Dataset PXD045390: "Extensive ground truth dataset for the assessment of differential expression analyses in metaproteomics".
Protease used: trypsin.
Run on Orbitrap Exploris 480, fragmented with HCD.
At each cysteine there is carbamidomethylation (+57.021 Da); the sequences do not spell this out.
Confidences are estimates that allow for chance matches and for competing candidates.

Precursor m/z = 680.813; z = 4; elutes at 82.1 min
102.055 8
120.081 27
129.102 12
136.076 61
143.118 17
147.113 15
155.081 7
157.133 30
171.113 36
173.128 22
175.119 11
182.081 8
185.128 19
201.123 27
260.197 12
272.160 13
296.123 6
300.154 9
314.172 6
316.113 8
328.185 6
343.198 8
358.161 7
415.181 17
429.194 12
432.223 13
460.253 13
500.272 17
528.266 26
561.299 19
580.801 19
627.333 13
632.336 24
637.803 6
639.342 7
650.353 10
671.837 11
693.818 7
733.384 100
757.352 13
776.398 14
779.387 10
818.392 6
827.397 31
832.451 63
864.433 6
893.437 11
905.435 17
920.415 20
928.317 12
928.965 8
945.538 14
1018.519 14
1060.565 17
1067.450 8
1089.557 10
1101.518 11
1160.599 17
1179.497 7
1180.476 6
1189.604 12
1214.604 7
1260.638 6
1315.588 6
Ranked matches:
1. DLDREQYM[Oxidation]PGLAGTYNDFEADRK (0.90)
Formula: C116H174N32O42S
Calculated mass: 2719.2184 Da
Matched intensity: 25%
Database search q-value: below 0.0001
Precursor neutral mass: 2719.223 Da
Order taken from the database: D1-Q6, P9-L11, G13-R22
Explained peaks:
102.055 8 [imm(E)]
120.081 27 [imm(F)]
129.102 12 [y1-H2O]
136.076 61 [imm(Y)]
143.118 17 [?]
147.113 15 [y1]
155.081 7 [?]
157.133 30 [?]
171.113 36 [?]
173.128 22 [?]
175.119 11 [?]
182.081 8 [?]
185.128 19 [?]
201.123 27 [a2]
260.197 12 [?]
272.160 13 [?]
296.123 6 [?]
300.154 9 [?]
314.172 6 [?]
316.113 8 [int EAD]
328.185 6 [?]
343.198 8 [int LAGT]
358.161 7 [?]
415.181 17 [?]
429.194 12 [?]
432.223 13 [?]
460.253 13 [?]
500.272 17 [?]
528.266 26 [?]
561.299 19 [?]
580.801 19 [?]
627.333 13 [?]
632.336 24 [?]
637.803 6 [?]
639.342 7 [?]
650.353 10 [?]
671.837 11 [?]
693.818 7 [y12²⁺]
733.384 100 [?]
757.352 13 [b6]
776.398 14 [?]
779.387 10 [?]
818.392 6 [y15-H2O²⁺]
827.397 31 [y15²⁺]
832.451 63 [?]
864.433 6 [?]
893.437 11 [?]
905.435 17 [?]
920.415 20 [b7]
928.317 12 [?]
928.965 8 [?]
945.538 14 [?]
1018.519 14 [?]
1060.565 17 [?]
1067.450 8 [b8]
1089.557 10 [?]
1101.518 11 [?]
1160.599 17 [?]
1179.497 7 [?]
1180.476 6 [?]
1189.604 12 [?]
1214.604 7 [?]
1260.638 6 [?]
1315.588 6 [y11]
Likely also present: VAEDLVTATGLDR, 2+, precursor 680.36. Ions: 171.113 = b2 | 175.119 = y1 | 300.154 = b3 | 415.181 = b4 | 460.253 = y4 | 528.266 = b5 | 561.299 = y5 | 627.333 = b6 | 632.336 = y6 | 733.384 = y7 | 832.451 = y8 | 945.538 = y9 | 1060.565 = y10 | 1189.604 = y11 | 1260.638 = y12